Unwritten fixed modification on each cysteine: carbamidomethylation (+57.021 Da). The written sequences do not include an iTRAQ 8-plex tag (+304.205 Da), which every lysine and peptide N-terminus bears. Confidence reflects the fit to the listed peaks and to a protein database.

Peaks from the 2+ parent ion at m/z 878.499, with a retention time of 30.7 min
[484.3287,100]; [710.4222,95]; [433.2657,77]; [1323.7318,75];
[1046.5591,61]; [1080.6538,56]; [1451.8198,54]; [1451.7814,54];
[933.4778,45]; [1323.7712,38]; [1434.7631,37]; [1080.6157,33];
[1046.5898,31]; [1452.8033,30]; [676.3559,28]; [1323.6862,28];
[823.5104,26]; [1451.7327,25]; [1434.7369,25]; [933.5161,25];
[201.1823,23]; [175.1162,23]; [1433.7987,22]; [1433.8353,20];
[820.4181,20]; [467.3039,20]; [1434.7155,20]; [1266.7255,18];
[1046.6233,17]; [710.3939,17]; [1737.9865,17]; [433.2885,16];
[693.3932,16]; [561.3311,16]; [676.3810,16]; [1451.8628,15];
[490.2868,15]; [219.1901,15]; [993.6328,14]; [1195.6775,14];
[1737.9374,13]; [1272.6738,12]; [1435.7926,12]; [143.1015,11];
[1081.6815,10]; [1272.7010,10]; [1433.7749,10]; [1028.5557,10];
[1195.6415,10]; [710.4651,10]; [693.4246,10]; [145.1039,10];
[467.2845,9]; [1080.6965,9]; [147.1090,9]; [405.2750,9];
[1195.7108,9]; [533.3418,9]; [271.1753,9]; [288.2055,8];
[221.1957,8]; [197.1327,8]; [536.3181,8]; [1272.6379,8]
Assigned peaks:
mz,ion
175.1162,y1+
271.1753,y2-NH3+
288.2055,y2+
405.2750,a1+
433.2657,b1+
467.3039,y4-NH3+
484.3287,y4+
490.2868,b2+
533.3418,a3+
561.3311,b3+
676.3559,b4+
693.3932,y6-NH3+
710.4222,y6+
820.4181,b6+
823.5104,y7+
933.4778,b7+
1028.5557,b8-H2O+
1046.5898,b8+
1080.6538,y10+
1195.6775,y11+
1266.7255,y12+
1272.6738,b10+
1323.7318,y13+
1451.7814,b12-NH3+
Peptide: QGADSGLIPEPVIR
Confidence in the match: very high
Modified residues: only the fixed ones | Molecular formula: C70[13C]7H130N21[15N]O24 | Species: Felis catus | Observed mass: 1754.983 Da

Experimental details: In terms of species, the sample is from Felis catus. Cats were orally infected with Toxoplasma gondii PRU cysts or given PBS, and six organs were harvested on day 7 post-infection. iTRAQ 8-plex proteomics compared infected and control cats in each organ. Protein cleavage by trypsin. Instrument: TripleTOF 5600.